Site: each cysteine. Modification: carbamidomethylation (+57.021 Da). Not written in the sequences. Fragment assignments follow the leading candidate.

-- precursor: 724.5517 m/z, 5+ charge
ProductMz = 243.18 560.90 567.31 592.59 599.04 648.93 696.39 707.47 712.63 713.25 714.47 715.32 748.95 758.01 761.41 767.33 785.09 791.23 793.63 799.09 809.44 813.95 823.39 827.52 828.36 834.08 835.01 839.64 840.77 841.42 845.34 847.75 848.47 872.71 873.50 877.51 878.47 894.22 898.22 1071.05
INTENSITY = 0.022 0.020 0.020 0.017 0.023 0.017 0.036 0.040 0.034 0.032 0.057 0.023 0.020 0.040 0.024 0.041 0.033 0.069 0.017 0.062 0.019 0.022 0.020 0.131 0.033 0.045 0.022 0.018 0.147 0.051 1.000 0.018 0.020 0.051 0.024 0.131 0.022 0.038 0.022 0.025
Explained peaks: 567.31 is y5, 696.39 is y6, 809.44 is y7, 1071.05 is y18(2+), 243.18 is b2, 560.90 is b9(2+), 845.34 is b7-NH3 or b22-H2O(3+)
Putative peptide: LEANYDREEEAGTPVHIVNWLNQMLEGEHPK, 0.90
Mass error: +0.3 ppm; Matched intensity: 46%; Bonds covered: 6 of 30; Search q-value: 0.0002; Protein match: Calponin-homology (CH) domain-containing protein (A0A8W8N8L9); Protein positions: 18-48; Protein's organism: Magallana gigas; Precursor neutral mass: 3617.722 Da; Residues whose order the peaks leave open: L1-E2, A3-E9, E10-T13, P14-M24, G27-K31

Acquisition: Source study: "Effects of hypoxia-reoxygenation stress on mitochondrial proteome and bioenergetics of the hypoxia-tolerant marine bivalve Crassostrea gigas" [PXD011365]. Derived from Magallana gigas. Recorded for this sample: material: gill mitochondria; extract: phosphoprotein-enriched mitochondrial proteins. enzyme=trypsin. Fragment masses are of low resolution, good to about 0.5 m/z.